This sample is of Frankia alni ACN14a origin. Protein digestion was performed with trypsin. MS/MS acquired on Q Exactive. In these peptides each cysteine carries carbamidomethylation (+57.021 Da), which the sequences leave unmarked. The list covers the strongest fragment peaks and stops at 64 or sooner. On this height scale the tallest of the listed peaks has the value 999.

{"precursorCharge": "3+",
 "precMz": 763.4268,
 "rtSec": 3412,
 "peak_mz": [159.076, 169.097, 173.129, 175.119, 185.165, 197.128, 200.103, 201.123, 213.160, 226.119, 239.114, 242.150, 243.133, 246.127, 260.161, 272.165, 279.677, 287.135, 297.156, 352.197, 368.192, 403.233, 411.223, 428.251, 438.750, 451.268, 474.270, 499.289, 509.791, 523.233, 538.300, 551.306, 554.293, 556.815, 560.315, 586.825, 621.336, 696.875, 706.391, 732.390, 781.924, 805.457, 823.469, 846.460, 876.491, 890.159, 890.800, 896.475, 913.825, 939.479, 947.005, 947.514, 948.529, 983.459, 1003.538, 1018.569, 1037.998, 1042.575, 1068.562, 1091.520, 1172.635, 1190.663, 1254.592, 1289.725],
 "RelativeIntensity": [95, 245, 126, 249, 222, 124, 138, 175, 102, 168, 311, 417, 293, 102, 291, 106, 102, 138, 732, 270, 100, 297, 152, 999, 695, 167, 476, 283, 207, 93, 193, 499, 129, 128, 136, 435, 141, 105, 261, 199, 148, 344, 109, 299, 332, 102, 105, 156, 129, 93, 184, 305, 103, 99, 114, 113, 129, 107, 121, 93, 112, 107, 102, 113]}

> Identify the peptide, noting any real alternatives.
THLVSPAVAAATAVTGQLTAPAQL
Probability correct: 99%

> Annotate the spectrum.
internal TG 159.076 | internal PA 169.097 | internal VT-CO 173.129 | internal LV-CO 185.165 | internal AQ 200.103 | internal VT 201.123 | internal LV 213.160 | b2 239.114 | y2-H2O 242.150 | y2-NH3 243.133 | y2 260.161 | internal TGQ 287.135 | internal PAQ 297.156 | b3 352.197 | internal APAQ 368.192 | b8++ 403.233 | y4-NH3 411.223 | y4 428.251 | b9++ 438.750 | b4 451.268 | b10++ 474.270 | y5 499.289 | b11++ 509.791 | b5 538.300 | b12-H2O++ 551.306 | b12++ 560.315 | b13-H2O++ 586.825 | b7 706.391 | b8 805.457 | y8-H2O 823.469 | b9 876.491 | b11 1018.569 | b13-H2O 1172.635 | b13 1190.663 | b14 1289.725

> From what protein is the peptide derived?
3-isopropylmalate dehydratase large subunit (leuC, Q0RDK7), residues 442 to 465.

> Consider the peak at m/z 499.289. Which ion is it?
Peak m/z 499.289 -> y5: the last 5 residues (APAQL), charge 1+.

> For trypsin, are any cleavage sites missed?
None were missed.

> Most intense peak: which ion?
The ion y4 gives the peak at m/z 428.251; it corresponds to the last 4 residues (PAQL), charge 1+.